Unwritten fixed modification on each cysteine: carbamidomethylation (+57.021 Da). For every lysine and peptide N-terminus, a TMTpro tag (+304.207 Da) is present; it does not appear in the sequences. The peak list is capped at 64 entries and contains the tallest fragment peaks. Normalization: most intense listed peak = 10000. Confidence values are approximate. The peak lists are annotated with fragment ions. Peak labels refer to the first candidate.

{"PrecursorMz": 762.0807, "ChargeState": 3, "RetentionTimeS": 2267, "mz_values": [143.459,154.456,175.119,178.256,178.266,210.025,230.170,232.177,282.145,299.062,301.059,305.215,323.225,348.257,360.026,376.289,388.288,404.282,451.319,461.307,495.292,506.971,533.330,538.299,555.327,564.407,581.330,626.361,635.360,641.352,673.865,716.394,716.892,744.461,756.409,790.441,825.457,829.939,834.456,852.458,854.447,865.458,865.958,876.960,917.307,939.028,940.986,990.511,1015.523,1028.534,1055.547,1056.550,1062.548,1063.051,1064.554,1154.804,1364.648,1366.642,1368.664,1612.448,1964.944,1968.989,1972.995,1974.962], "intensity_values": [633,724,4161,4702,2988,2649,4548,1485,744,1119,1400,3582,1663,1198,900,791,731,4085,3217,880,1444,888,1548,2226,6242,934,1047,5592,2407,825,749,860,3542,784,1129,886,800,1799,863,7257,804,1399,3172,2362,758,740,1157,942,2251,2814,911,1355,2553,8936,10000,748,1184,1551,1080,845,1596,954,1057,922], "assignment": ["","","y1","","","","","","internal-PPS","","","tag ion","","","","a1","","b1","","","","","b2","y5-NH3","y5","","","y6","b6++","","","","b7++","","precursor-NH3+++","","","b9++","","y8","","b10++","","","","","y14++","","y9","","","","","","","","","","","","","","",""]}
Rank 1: VECGSKYPEAPPSVR
Confidence: 99%
Matched intensity: 37%; Protein match: Ubiquitin-conjugating enzyme E2 variant 2 (Ube2v2, Q9D2M8); Location: 67-81; Precursor neutral mass: 2283.220 Da; Stretches of unproven order: C3-K6, P8-E9, P11-V14

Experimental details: The sample analysed here came from Mus musculus. Sample conditions: material: heart. Digestion: trypsin. Fragmentation by HCD; spectra measured on Orbitrap Fusion Lumos.